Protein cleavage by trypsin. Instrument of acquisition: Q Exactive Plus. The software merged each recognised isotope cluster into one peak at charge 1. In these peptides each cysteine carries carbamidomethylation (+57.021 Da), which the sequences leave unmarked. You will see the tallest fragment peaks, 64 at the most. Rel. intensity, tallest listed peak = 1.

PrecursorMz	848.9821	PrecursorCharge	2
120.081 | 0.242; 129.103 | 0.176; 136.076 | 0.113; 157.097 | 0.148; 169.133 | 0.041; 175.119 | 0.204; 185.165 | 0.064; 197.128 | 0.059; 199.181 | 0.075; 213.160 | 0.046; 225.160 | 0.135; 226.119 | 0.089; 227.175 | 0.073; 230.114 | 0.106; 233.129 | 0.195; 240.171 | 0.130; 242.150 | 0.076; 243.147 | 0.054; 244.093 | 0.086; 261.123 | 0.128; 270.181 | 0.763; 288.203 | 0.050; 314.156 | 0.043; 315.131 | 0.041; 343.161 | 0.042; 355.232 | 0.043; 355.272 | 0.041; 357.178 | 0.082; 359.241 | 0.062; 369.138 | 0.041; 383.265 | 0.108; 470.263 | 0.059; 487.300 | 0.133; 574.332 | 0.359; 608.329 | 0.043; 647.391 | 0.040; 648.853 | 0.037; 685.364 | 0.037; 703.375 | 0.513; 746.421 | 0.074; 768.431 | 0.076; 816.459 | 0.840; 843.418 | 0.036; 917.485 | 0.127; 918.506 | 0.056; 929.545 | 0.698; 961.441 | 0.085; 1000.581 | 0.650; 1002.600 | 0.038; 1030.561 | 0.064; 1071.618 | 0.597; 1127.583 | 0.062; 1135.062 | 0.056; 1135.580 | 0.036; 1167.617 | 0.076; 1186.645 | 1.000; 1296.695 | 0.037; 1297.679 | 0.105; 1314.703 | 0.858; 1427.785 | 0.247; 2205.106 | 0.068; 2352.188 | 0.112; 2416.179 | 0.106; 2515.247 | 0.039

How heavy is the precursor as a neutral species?
1695.950 Da, which is the difference m/z − 1.00728 multiplied by 2.

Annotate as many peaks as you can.
175.119 y1 +R | 288.203 y2 +I | 359.241 y3 +A | 487.300 y5 +GA | 574.332 y6 +S | 703.375 y7 +E | 816.459 y8 +L | 929.545 y9 +L | 1000.581 y10 +A | 1071.618 y11 +A | 1186.645 y12 +D | 1314.703 y13 +Q | 1427.785 y14 +L | 157.097 b2 +GV | 270.181 b3 +L | 383.265 b4 +L | 768.431 b8 | 685.364 y7-H2O | 1296.695 y13-H2O | 1297.679 y13-NH3 | 648.853 y13-H2O²⁺ | 129.103 a2 | 355.272 a4 | 185.165 internal VL-CO | 199.181 internal LL-CO | 213.160 internal VL | 227.175 internal LL | 242.150 internal LQ | 244.093 internal QD | 315.131 internal QDA | 355.232 internal LLQ | 357.178 internal LQD | 470.263 internal LLQD

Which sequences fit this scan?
{"GVLLQDAALLESGAAIR": "99%"}

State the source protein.
Methyltransferase (rlmB_1, A0A144EYM1), residues 256 to 272 (other genes whose proteins hold it: 7).